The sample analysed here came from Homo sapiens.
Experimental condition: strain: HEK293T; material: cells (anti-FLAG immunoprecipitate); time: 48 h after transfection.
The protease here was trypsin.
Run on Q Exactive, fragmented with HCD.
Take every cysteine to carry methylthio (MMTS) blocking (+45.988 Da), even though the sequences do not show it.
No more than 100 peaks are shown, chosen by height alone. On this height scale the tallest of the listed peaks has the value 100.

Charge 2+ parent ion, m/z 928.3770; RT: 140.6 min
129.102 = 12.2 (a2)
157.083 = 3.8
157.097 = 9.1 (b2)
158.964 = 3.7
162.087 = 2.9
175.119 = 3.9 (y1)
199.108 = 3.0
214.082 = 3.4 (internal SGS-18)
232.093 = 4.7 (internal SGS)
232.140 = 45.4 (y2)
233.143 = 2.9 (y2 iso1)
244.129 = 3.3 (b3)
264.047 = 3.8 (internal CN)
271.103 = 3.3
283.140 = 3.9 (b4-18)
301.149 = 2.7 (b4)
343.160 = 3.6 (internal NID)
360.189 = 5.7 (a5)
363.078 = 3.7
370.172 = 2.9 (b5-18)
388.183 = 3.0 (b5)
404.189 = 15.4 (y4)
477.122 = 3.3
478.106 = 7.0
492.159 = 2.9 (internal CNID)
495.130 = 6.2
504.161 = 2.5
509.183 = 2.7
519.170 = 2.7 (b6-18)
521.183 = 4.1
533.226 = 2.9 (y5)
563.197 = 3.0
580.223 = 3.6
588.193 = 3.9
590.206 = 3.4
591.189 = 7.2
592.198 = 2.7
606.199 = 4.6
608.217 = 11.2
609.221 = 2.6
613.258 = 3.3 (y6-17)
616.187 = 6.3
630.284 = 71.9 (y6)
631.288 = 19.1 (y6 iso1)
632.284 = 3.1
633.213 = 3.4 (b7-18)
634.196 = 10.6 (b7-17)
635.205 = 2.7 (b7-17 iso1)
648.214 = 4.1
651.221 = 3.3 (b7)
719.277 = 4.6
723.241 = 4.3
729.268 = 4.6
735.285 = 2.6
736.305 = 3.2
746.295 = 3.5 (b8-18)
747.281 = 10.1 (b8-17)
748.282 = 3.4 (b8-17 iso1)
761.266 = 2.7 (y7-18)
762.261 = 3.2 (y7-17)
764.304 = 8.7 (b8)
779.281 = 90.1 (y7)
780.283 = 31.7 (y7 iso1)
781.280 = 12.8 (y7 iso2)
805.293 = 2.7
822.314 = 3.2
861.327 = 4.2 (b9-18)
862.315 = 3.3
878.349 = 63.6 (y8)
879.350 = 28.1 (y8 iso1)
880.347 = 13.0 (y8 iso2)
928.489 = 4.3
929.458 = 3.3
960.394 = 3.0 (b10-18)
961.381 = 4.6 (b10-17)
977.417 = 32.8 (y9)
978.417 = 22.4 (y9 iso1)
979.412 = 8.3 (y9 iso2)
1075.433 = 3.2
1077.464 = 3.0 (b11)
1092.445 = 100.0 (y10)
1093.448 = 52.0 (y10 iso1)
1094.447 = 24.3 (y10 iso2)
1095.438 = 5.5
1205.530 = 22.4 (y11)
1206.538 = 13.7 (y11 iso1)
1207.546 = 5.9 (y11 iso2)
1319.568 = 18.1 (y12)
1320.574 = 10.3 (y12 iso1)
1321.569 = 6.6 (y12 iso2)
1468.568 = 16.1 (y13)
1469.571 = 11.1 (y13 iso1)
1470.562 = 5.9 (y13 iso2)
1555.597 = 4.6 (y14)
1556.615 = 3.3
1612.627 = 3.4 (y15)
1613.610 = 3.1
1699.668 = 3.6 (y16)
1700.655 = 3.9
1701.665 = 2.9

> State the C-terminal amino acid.
Arginine, i.e. R.

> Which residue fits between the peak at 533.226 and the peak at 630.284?
The gap comes to 97.058. The residue that fits is proline (P), residue mass 97.053.

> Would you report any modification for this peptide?
Modifications to report: none.

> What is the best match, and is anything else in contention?
GVSGSCNIDVVCPEGDGR (confident)

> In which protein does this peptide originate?
Protease 1 (P15636, Achromobacter lyticus), residues 206 to 223.

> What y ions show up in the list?
y1, y2, y4, y5, y6, y7, y8, y9, y10, y11, y12, y13, y14, y15 and y16.